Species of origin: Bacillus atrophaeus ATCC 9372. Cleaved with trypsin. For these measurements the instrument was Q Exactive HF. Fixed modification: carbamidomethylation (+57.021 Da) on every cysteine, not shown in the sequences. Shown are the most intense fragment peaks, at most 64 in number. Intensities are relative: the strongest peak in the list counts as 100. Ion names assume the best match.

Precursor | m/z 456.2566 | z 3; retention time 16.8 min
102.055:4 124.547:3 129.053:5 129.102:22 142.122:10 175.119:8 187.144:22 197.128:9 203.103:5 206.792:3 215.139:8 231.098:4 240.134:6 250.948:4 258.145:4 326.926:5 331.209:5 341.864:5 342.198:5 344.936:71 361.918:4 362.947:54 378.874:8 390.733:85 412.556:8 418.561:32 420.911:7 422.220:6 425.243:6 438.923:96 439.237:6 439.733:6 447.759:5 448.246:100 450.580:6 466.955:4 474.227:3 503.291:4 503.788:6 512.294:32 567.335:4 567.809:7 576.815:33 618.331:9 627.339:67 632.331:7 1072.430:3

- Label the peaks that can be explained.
  y1 +R 175.119, y3 +VG 331.209, y5 +VH 567.335, y7++ +GR 390.733, y8++ +N(+0.98) 448.246, y9++ +K 512.294, y9+++ 341.864, y10++ +E 576.815, y11++ +T 627.339, y11+++ 418.561, b2 +IT 215.139, y8-NH3++ 439.733, y10-H2O++ 567.809, y11-H2O++ 618.331, b2-H2O 197.128, a2 187.144, p-NH3+++ 450.580, internal-TE-CO 203.103, internal-TE 231.098, internal-EK-H2O 240.134, internal-EK 258.145, Imm-E 102.055, y9+++ isotope 342.198

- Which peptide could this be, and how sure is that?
  ITEKN(+0.98)GRVHVGR
Conf.: 99%
Runners-up: none